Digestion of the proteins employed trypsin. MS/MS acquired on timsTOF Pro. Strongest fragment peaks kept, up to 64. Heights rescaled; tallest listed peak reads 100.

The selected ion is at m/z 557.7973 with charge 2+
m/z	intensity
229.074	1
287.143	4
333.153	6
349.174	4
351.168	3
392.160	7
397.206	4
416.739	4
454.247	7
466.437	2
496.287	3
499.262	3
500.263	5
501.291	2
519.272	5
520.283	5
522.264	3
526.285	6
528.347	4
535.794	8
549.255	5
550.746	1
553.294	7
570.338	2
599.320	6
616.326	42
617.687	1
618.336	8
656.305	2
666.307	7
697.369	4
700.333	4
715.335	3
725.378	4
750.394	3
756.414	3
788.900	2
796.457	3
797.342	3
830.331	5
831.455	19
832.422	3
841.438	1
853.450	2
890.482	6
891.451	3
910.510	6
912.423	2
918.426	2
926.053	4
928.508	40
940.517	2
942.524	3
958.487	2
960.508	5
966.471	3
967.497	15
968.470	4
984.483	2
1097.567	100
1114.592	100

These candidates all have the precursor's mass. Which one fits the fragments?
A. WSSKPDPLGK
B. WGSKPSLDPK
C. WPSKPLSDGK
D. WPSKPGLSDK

WPSKPGLSDK, candidate D.

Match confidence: confident, 99%
Fragment matches: 616.326 (y6), 928.508 (y9), 831.455 (y8), 910.510 (y9-H2O), 519.272 (y5), 968.470 (b9), 349.174 (y3), 499.262 (b4), 853.450 (b8)